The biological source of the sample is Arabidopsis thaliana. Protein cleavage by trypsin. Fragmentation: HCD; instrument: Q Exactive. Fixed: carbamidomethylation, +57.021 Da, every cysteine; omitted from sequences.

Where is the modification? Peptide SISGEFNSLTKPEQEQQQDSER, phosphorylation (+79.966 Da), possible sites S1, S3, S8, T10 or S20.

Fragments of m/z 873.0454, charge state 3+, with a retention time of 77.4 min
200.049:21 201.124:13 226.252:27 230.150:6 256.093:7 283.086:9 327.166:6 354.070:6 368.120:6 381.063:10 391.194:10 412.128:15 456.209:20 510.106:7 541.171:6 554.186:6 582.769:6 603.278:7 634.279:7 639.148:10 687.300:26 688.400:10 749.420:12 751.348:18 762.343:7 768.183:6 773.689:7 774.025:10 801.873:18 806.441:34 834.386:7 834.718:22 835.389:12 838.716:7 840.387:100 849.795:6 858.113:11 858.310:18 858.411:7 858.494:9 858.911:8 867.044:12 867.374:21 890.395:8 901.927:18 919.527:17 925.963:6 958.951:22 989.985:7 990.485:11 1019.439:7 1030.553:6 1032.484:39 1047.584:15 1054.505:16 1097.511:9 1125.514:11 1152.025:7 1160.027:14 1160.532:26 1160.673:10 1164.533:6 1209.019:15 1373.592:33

A modification at S3 accounts for b2 at 201.124 and y20^2+ at 1209.019, whereas one at S1 does not. The ion evidence from y15^2+ at 901.927, y16^2+ at 958.951 and y17^2+ at 1032.484 matches a modified S3 and not a modification on S8. y13^2+ at 801.873, y16^2+ at 958.951 and y17^2+ at 1032.484 can be matched with the modification on S3, but not with it on T10. Answer: S3 (SIS(ph)GEFNSLTKPEQEQQQDSER).

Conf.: very likely, 90%
Peak labels:
201.12: b2
230.15: internal TK
327.17: b4-H3PO4
354.07: internal S(ph)GE
368.12: b3
391.19: y3
456.21: b5-H3PO4
554.19: b5
603.28: b6-H3PO4
634.28: y5
687.30: y11^2+
751.35: y12^2+
762.34: y6
801.87: y13^2+
840.39: p-H3PO4^3+
858.41: y14^2+
858.91: y14^2+ isotope
867.04: p-H2O^3+
867.37: p-NH3^3+
890.40: y7
901.93: y15^2+
958.95: y16^2+
1019.44: y8
1032.48: y17^2+
1125.51: y19^2+
1160.03: y20-H3PO4^2+
1160.53: y20-H3PO4^2+ isotope
1209.02: y20^2+
1373.59: y11